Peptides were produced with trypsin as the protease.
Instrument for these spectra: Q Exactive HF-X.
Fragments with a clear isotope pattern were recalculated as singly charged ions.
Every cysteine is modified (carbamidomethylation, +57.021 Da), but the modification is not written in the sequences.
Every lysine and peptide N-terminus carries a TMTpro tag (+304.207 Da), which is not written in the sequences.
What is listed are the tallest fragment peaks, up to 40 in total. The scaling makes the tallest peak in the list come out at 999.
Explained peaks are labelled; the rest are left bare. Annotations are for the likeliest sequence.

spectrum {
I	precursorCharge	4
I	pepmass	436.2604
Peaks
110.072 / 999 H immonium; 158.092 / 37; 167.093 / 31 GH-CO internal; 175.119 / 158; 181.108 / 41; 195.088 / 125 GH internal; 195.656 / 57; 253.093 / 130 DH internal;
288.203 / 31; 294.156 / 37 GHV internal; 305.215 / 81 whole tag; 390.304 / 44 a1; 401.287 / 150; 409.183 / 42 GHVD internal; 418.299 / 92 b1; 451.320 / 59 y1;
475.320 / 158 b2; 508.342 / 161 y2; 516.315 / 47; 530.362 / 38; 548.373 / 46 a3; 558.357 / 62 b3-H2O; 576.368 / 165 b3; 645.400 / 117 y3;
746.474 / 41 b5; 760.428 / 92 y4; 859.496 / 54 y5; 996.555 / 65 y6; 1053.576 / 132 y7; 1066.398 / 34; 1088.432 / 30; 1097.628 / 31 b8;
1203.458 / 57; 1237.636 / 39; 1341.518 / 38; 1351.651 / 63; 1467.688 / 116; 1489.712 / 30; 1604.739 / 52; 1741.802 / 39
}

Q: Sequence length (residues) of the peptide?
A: 11 residues.

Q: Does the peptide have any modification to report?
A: No, none to report.

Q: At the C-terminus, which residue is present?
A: That is lysine (K).

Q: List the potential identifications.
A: IGTIGHVDHGK
Confidence in the match: 99%
Next best: none found

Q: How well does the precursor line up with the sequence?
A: The mass error is -0.4 ppm, as the calculated m/z is 436.2606.

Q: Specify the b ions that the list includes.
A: b1, b2, b3, b5 and b8.

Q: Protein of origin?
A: Elongation factor Tu (TUFM, A0A9F2NV72), residues 68 to 78.

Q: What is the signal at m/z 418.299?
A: The peak at m/z 418.299 is b1: the first residue (I), charge 1+.